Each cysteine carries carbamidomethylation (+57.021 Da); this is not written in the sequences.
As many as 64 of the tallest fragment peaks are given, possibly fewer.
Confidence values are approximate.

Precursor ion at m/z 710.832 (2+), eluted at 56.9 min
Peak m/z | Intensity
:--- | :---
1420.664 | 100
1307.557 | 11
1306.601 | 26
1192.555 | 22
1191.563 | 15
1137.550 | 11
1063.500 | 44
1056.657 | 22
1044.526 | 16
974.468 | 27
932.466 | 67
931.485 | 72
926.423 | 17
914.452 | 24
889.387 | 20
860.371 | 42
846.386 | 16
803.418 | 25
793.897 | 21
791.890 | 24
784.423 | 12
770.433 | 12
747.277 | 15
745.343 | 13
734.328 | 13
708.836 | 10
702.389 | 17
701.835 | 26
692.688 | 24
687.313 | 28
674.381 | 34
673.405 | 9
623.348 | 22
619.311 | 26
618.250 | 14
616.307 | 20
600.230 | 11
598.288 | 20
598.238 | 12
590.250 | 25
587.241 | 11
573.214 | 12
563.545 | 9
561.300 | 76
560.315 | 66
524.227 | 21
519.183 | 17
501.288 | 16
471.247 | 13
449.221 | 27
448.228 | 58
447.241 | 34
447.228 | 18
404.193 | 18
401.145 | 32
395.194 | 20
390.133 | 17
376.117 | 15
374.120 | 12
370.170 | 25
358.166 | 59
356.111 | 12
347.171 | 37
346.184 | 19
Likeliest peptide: LDEMEELLTGN(+0.98)R
P(correct): 0.40
Observed mass: 1419.649 Da
Peak labels:
347.17: y3
358.17: b3
376.12: internal-DEM
390.13: internal-EME
561.30: y5
590.25: a5
600.23: b5-H2O
618.25: b5
674.38: y6
701.84: precursor-H2O^2
747.28: b6
803.42: y7
860.37: b7
914.45: y8-H2O
932.47: y8
1063.50: y9
1192.56: y10
1307.56: y11
1420.66: precursor

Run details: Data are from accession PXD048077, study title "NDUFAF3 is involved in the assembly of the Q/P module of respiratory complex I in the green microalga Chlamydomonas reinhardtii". Species: Chlamydomonas reinhardtii. The study asks how mitochondrial complex I, including the ferredoxin bridge and carbonic anhydrase domain, is assembled in Chlamydomonas reinhardtii, focusing on the assembly factor NDUFAF3. Mitochondria from a strain with C-terminally 3xFLAG-tagged NDUFAF3 were used for anti-FLAG immunoprecipitations, compared with wild-type mitochondria. Protein G immunoprecipitations with or without TYKY antibodies were also run, and interacting proteins were identified by mass spectrometry. Recorded for this sample: material: purified mitochondria; extract: immunoprecipitation eluate. The peptides result from digestion with trypsin. Instrument: Q Exactive.